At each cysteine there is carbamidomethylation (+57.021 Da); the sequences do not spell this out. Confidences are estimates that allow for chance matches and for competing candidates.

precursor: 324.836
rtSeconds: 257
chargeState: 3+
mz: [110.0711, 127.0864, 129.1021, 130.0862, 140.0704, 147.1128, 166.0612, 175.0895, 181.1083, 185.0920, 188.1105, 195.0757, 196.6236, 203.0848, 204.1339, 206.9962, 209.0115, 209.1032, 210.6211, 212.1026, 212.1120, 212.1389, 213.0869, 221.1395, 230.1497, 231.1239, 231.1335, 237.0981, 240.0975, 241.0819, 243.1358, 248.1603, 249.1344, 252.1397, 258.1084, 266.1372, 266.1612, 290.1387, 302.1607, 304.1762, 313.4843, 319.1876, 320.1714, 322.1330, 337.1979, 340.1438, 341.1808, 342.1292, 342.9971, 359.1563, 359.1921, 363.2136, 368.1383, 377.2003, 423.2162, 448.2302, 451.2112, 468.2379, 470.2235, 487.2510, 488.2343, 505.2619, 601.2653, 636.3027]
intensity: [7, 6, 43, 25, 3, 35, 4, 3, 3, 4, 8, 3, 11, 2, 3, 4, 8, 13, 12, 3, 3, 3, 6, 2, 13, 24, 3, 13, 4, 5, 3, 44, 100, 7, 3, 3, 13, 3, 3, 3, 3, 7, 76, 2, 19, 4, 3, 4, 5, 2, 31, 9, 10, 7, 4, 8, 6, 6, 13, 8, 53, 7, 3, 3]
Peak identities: [(249.1344, "b2-NH3"), (320.1714, "b3-NH3"), (488.2343, "y4-NH3"), (248.1603, "y2"), (129.1021, "y1-H2O"), (147.1128, "y1"), (359.1921, "y3-H2O"), (130.0862, "y1-NH3"), (337.1979, "b3"), (230.1497, "y2-H2O"), (209.1032, "internal HA"), (266.1612, "b2"), (487.2510, "y4-H2O"), (505.2619, "y4"), (377.2003, "y3"), (110.0711, "immonium H"), (319.1876, "b3-H2O"), (468.2379, "b4"), (451.2112, "b4-NH3"), (240.0975, "internal QE-H2O"), (340.1438, "internal HAM"), (181.1083, "internal HA-CO"), (258.1084, "internal QE"), (175.0895, "internal AM-CO"), (231.1335, "y2-NH3"), (636.3027, "y5"), (290.1387, "b5-NH3++"), (203.0848, "internal AM"), (359.1563, "internal QET")]
Suggested sequence: KHAMQETK - 0.99
Modifications: none
Elemental formula: C40H69N13O13S
Monoisotopic mass: 971.4859 Da
Share of listed intensity explained: 72%
Backbone bonds with an ion: 6 of 7
From protein: Caldesmon (CALD1, Q05682)
Taxon: Homo sapiens
Order not fixed by the main ion series: K1-H2

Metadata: The sample was taken from Homo sapiens. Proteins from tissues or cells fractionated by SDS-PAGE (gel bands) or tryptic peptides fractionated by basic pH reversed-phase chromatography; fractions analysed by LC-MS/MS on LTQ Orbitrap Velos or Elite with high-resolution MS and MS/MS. The protease here was trypsin. Ion dissociation was performed by HCD.